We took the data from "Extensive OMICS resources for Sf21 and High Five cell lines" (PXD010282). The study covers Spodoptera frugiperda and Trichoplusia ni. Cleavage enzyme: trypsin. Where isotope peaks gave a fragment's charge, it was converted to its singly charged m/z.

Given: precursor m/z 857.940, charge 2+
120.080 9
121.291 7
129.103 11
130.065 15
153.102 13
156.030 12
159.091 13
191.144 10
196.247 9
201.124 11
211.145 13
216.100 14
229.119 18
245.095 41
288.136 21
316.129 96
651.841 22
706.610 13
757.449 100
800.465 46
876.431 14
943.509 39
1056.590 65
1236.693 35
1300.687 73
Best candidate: WEVPM[Oxidation]LGEPELASLK
Posterior probability: 90%
PTMs: oxidation on M5; Chemical formula: C78H123N17O24S; Calculated monoisotopic mass: 1713.8648 Da; Bond coverage: 5 of 14; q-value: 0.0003; Protein: Bifunctional glutamate/proline--tRNA ligase (LOC113498448, A0A7E5W0U1); Location: 652-666; Organism: Trichoplusia ni; Precursor neutral mass: 1713.865 Da; Stretches of unproven order: W1-E2, P4-M5, G7-E8, P9-K15
What each peak is: 129.103 (y_1-H2O), 159.091 (imm(W)), 201.124 (int(SL)), 229.119 (int(EV)), 245.095 (int(PM[Oxidation])), 288.136 (a_2), 316.129 (b_2), 757.449 (y_7), 943.509 (y_9), 1056.590 (y_10), 1300.687 (y_12)